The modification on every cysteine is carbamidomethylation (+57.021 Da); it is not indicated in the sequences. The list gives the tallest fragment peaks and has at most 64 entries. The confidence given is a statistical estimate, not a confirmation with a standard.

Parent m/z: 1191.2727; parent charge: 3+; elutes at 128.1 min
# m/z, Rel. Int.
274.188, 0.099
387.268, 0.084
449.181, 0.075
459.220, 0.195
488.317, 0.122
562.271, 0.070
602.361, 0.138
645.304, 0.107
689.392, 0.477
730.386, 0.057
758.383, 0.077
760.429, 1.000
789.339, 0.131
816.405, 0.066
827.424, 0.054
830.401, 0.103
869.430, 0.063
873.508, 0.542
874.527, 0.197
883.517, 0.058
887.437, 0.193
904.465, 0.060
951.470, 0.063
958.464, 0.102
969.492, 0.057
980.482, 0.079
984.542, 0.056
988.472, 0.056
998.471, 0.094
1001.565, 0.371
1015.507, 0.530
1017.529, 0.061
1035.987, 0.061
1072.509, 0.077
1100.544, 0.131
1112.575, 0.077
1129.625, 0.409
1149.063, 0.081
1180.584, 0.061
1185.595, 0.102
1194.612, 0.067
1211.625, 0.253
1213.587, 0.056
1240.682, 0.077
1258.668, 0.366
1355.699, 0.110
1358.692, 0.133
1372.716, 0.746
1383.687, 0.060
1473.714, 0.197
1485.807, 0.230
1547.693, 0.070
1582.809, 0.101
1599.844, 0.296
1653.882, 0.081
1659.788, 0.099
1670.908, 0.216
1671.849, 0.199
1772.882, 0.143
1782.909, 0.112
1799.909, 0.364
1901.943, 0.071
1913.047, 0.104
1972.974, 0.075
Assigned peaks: y(2) = 274.19; y(3) = 387.27; y(4) = 488.32; y(5) = 602.36; y(6) = 689.39; y(7) = 760.43; y(8) = 873.51; y(9) = 1001.57; y(10) = 1129.63; y(11) = 1258.67; y(12) = 1372.72; y(13) = 1485.81; y(14) = 1599.84; y(15) = 1670.91; y(16) = 1799.91; b(8) = 887.44; b(9) = 1015.51; b(10) = 1112.58; b(11) = 1211.63; b(12) = 1358.69; b(13) = 1473.71; b(14) = 1659.79; b(14)++ = 830.40; b(15) = 1772.88; b(16) = 1901.94; b(16)++ = 951.47; b(17) = 1972.97; b(19)++ = 1100.54; y(9)-NH3 = 984.54; y(11)-H2O = 1240.68; y(12)-NH3 = 1355.70; y(14)-NH3 = 1582.81; y(15)-NH3 = 1653.88; y(15)-NH3++ = 827.42; y(16)-NH3 = 1782.91; b(8)-H2O = 869.43; b(9)-NH3 = 998.47; b(11)-NH3 = 1194.61; b(20)-NH3++ = 1149.06; b(21)-NH3++ = 1213.59; p-NH3+++ = 1185.60; int(FDW) = 449.18; int(PVFD) = 459.22; int(PVFDW) = 645.30; int(PVFDWI) = 758.38
Suggested sequence: LLKEDSSNQPVFDWIEANLNEQQIASNTLVR
Match probability: 0.99
Mods: none; Formula: C156H247N43O53; Calculated mass: 3570.7954 Da; Precursor mass error: +0.2 ppm; Intensity explained: 85%; Backbone bonds with an ion: 22 of 30; Observed mass: 3570.796 Da; Stretches of unproven order: L1-N8, V30-R31

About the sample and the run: Species of origin: Cricetulus griseus. Sample details: strain: CHO-K1 (monoclonal antibody producing); material: cells; medium: SFM-II; treatment: temperature shift to 31 °C. Enzyme: trypsin. Recorded with HCD fragmentation (instrument: Orbitrap Eclipse).